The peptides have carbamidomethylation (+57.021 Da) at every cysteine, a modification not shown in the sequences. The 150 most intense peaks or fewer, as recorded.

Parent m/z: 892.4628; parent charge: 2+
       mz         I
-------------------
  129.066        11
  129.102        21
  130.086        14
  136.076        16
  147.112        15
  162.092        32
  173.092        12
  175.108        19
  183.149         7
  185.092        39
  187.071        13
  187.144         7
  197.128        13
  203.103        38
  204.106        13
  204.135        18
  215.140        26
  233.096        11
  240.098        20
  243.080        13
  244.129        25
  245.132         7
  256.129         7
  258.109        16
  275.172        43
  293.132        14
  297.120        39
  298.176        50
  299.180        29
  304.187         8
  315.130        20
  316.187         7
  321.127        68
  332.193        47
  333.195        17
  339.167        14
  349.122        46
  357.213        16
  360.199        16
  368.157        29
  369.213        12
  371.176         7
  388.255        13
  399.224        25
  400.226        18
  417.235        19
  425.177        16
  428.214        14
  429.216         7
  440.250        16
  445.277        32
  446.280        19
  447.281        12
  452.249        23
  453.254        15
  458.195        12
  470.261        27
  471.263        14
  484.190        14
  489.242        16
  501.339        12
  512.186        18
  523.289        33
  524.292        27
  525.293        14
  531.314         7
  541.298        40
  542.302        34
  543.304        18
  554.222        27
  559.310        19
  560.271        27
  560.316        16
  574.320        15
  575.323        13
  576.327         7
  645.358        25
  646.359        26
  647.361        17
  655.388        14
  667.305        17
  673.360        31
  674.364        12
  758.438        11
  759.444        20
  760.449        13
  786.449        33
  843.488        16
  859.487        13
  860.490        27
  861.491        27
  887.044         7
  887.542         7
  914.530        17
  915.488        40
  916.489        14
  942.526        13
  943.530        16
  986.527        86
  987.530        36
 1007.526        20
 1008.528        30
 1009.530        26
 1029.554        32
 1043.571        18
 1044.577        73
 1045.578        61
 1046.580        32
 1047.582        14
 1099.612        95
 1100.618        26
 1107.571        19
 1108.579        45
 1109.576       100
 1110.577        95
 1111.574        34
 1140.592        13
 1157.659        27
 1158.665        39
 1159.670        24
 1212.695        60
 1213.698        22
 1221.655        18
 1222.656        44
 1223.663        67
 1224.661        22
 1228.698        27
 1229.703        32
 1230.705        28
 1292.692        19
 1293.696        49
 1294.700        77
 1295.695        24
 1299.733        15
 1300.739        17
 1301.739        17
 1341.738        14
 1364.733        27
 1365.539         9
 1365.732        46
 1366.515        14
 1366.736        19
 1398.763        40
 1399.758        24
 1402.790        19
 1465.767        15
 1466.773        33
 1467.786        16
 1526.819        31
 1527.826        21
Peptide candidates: {"EQGAGEILAEILAEAGRG": "99%"}
Chemical formula: C75H126N22O28; Calculated monoisotopic mass: 1782.9112 Da; Mass error: -0.1 ppm; Explained intensity: 22%; Bonds covered: 12 of 17; Protein match: Porphobilinogen deaminase (hemC, P73660); Protein positions: 303-320; Protein's organism: Synechocystis sp.; Order not shown by the fragments: E1-Q2, L12-A13, A15-G18
Annotated peaks: b2-H2O at 240.098 | b2 at 258.109 | b3-H2O at 297.120 | b3 at 315.130 | y4 at 360.199 | b4-H2O at 368.157 | b5-H2O at 425.177 | y5 at 489.242 | y11-H2O^2 at 541.298 | b6-H2O at 554.222 | b7-H2O at 667.305 | y7 at 673.360 | y7 iso1 at 674.364 | y8 at 786.449 | y9 at 915.488 | y9 iso1 at 916.489 | y10 at 986.527 | y10 iso1 at 987.530 | y11 at 1099.612 | y11 iso1 at 1100.618 | y12 at 1212.695 | y12 iso1 at 1213.698 | y13 at 1341.738 | y14 at 1398.763 | y14 iso1 at 1399.758 | y16 at 1526.819 | y16 iso1 at 1527.826

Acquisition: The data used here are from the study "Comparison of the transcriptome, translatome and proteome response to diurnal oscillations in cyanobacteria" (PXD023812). Sample species: Synechocystis sp. PCC 6803 substr. GT-I. Sample details: strain: PCC 6803 substrain GT-I; material: cells; medium: BG-11; setting: turbidostat photobioreactor, artificial day-night light regime, 7% CO2. Peptides were produced with trypsin as the protease. Acquisition details: instrument Q Exactive HF, fragmentation HCD.